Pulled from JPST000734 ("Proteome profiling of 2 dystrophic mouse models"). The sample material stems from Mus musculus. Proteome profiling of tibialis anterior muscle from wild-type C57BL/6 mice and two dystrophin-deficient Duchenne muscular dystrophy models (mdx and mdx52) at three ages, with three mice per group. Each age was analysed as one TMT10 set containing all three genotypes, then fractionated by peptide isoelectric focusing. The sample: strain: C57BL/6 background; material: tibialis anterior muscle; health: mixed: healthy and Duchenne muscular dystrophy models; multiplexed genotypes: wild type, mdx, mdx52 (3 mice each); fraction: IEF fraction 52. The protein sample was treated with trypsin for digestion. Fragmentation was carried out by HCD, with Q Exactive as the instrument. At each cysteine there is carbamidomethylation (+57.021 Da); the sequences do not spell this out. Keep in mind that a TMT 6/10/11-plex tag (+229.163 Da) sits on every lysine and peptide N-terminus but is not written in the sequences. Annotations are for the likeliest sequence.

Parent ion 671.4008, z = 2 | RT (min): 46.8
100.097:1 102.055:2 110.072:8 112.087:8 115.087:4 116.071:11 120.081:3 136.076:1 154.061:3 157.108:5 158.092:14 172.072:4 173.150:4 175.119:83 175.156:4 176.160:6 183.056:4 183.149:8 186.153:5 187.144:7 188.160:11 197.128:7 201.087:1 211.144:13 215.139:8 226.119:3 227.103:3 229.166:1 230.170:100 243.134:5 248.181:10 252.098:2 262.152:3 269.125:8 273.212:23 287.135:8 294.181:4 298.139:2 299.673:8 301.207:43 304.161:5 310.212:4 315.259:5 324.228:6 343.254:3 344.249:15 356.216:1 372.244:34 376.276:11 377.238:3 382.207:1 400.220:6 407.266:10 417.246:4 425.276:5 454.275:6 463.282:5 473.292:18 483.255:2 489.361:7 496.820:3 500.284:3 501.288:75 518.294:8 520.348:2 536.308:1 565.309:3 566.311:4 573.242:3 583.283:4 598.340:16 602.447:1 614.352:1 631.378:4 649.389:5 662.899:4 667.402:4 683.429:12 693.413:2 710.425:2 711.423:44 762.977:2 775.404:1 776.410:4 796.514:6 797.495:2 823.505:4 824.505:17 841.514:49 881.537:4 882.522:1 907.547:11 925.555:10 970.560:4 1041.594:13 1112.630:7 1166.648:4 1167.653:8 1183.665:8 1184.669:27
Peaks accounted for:
m/z 230.170: tag ion
m/z 175.119: y(1)
m/z 501.288: b(3)
m/z 841.514: y(7)
m/z 711.423: b(5)
m/z 301.207: b(1)
m/z 372.244: b(2)
m/z 273.212: a(1)
m/z 473.292: a(3)
m/z 824.505: b(6)
m/z 598.340: b(4)
m/z 344.249: a(2)
m/z 158.092: y(1)-17
m/z 211.144: int PL
m/z 1041.594: y(9)
m/z 683.429: a(5)
m/z 907.547: b(7)-18
m/z 925.555: b(7)
m/z 112.087: R-17 immonium
m/z 518.294: y(4)
m/z 215.139: int LT
m/z 183.149: int PL-28
m/z 287.135: y(2)-17
m/z 197.128: int LT-18
m/z 187.144: int LT-28
m/z 400.220: y(3)-17
m/z 324.228: int PLL
m/z 796.514: a(6)
m/z 304.161: y(2)
m/z 425.276: int PLLT
m/z 243.134: int LE
m/z 157.108: y(1)-18
m/z 417.246: y(3)
m/z 970.560: y(8)
m/z 667.402: int PLLTLE
m/z 631.378: y(5)
m/z 823.505: y(7)-18
m/z 500.284: y(4)-18
m/z 227.103: int EP
m/z 102.055: E immonium
m/z 693.413: b(5)-18
m/z 298.139: int AEP
m/z 201.087: int AE
m/z 614.352: y(5)-17
Peptide candidates: {"AAEPLLTLER": "99%"}
Modified residues: only the fixed ones
Theoretical neutral mass: 1340.7867 Da
Error: +0.3 ppm
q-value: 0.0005
Measured neutral mass: 1340.787 Da